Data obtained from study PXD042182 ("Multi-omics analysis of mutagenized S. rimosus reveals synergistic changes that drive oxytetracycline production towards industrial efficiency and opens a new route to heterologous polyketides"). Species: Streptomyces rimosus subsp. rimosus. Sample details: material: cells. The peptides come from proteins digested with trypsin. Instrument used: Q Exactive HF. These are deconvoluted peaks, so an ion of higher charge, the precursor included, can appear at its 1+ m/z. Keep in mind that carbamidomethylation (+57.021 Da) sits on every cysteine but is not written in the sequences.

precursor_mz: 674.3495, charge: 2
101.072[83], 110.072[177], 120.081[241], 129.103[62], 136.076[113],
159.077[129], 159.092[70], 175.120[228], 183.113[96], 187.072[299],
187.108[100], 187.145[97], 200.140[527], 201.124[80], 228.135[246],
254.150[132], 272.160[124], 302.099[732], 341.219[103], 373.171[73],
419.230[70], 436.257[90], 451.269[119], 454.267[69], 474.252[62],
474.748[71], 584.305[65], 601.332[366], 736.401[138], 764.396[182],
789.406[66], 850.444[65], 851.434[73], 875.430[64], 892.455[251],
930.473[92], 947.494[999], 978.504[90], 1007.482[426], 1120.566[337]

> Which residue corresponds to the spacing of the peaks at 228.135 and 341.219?
Spacing 113.084 -> leucine or isoleucine (L/I), residue mass 113.084.

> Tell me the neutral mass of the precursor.
With 1.00728 as the proton mass, (m/z − 1.00728) × 2 = 1346.684 Da.

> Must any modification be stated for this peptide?
None.

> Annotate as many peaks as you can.
175.120	y1
601.332	y5
764.396	y6
892.455	y7
1007.482	y8
1120.566	y9
228.135	b2
341.219	b3
584.305	b5
875.430	y7-17
200.140	a2
101.072	Q immonium
136.076	Y immonium

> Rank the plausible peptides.
NLLDQYPLSER [99%]